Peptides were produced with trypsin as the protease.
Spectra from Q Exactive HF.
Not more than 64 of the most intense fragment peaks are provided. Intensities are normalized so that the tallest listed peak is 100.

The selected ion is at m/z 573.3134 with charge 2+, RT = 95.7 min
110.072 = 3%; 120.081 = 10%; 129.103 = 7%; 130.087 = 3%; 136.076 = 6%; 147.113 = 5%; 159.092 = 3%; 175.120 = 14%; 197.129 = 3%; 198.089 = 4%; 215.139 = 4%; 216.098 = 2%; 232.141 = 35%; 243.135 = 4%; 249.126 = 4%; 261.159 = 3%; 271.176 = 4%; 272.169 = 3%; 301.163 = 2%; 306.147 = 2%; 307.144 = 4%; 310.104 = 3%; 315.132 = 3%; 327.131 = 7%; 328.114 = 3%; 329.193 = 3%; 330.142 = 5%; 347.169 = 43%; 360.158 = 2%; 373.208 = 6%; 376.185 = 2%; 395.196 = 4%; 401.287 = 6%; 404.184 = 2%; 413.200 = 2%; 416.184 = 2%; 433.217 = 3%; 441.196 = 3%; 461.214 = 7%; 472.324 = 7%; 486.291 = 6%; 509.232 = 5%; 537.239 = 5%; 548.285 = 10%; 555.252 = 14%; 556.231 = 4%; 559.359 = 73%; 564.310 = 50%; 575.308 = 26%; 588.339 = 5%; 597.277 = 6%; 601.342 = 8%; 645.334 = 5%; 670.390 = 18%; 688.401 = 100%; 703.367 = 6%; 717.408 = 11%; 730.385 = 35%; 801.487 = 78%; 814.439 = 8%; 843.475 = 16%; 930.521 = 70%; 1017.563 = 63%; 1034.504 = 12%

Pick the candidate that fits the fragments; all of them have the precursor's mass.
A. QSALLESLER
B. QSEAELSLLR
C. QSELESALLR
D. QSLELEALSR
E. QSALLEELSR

C, sequence QSELESALLR. The counts of b and y ions that match are 4 for A, 7 for B, 9 for C, 6 for D and 4 for E.

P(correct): 99%
Peak annotations:
175.120  y1
198.089  b2-H2O
215.139  int EL-CO
216.098  b2
243.135  int EL
271.176  y2-NH3
327.131  b3-H2O
328.114  b3-NH3
401.287  y3
441.196  b4-NH3
472.324  y4
559.359  y5
564.310  precursor-H2O^2
670.390  y6-H2O
688.401  y6
801.487  y7
930.521  y8
1017.563  y9